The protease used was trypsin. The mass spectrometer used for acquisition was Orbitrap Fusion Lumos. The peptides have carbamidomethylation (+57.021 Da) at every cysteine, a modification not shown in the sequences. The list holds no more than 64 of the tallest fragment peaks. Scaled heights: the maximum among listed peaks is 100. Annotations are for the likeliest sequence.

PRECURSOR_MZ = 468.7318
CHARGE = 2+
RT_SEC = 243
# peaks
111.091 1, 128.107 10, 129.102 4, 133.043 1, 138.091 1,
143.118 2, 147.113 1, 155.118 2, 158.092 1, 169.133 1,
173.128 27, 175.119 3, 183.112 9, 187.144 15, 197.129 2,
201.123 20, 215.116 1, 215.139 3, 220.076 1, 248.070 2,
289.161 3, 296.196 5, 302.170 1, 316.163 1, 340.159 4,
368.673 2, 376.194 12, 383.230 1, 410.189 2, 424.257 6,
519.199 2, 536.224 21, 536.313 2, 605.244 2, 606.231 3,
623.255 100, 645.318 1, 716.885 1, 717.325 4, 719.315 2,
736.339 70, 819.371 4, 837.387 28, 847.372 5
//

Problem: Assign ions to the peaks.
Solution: 175.119 -> y1 +R | 289.161 -> y3 +GG | 376.194 -> y4 +S | 536.224 -> y5 +C | 623.255 -> y6 +S | 736.339 -> y7 +I | 368.673 -> y7²⁺ | 837.387 -> y8 +T | 201.123 -> b2 +VT | 158.092 -> y1-NH3 | 215.116 -> y2-NH3 | 519.199 -> y5-NH3 | 605.244 -> y6-H2O | 606.231 -> y6-NH3 | 719.315 -> y7-NH3 | 819.371 -> y8-H2O | 410.189 -> y8-H2O²⁺ | 183.112 -> b2-H2O | 296.196 -> b3-H2O | 383.230 -> b4-H2O | 173.128 -> a2 | 187.144 -> internal-TI-CO | 197.129 -> internal-TI-H2O | 215.139 -> internal-TI | 220.076 -> internal-SC-CO | 248.070 -> internal-SC | 302.170 -> internal-TIS | 133.043 -> immonium C(cam)

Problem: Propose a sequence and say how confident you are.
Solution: VTISCSGGR
Conf.: secure
Could also be: none close